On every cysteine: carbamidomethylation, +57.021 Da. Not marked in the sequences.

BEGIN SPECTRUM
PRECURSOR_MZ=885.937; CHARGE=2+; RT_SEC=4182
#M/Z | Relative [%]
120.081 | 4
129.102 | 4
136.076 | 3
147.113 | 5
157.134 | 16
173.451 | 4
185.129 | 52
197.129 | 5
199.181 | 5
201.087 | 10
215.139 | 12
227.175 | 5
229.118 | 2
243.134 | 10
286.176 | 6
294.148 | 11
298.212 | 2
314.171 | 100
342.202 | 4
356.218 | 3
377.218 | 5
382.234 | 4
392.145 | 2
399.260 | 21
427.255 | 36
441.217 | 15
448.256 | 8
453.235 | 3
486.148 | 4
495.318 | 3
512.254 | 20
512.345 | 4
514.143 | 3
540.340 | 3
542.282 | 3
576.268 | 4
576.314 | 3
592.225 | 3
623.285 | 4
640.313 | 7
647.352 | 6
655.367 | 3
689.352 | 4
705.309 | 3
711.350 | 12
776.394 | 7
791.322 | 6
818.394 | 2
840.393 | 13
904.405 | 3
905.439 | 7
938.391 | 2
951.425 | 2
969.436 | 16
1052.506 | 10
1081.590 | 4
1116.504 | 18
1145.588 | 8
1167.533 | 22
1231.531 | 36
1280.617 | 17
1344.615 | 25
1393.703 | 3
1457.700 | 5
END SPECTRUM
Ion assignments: 147.113 [y1 +K] | 294.148 [y2 +M(ox)] | 441.217 [y3 +F] | 512.254 [y4 +A] | 640.313 [y5 +Q] | 711.350 [y6 +A] | 840.393 [y7 +E] | 969.436 [y8 +E] | 1116.504 [y9 +F] | 1231.531 [y10 +D] | 1344.615 [y11 +I] | 1457.700 [y12 +I] | 185.129 [b2 +LA] | 314.171 [b3 +E] | 427.255 [b4 +I] | 540.340 [b5 +I] | 655.367 [b6 +D] | 129.102 [y1-18] | 377.218 [y3-64] | 448.256 [y4-64] | 576.314 [y5-64] | 623.285 [y5-17] | 647.352 [y6-64] | 776.394 [y7-64] | 905.439 [y8-64] | 951.425 [y8-18] | 1052.506 [y9-64] | 1167.533 [y10-64] | 1280.617 [y11-64] | 1393.703 [y12-64] | 157.134 [a2] | 286.176 [a3] | 399.260 [a4] | 512.345 [a5] | 199.181 [int II-28] | 201.087 [int AE] | 215.139 [int EI-28] | 227.175 [int II] | 229.118 [int ID] | 243.134 [int EI] | 342.202 [int IID] | 356.218 [int EII] | 392.145 [int DFE] | 120.081 [imm(F)]
Peptide candidates:
  LAEIIDFEEAQAFM(ox)K (0.99)
Modifications: oxidation on M14 | Protein's organism: Sulfurospirillum multivorans | Measured neutral mass: 1769.859 Da | Order not fixed by the main ion series: L1-A2

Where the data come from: The study's record names Sulfurospirillum multivorans and Sulfurospirillum cavolei NBRC 109482. Enzyme: trypsin. The instrument in this experiment was Orbitrap Fusion; ions were fragmented by HCD.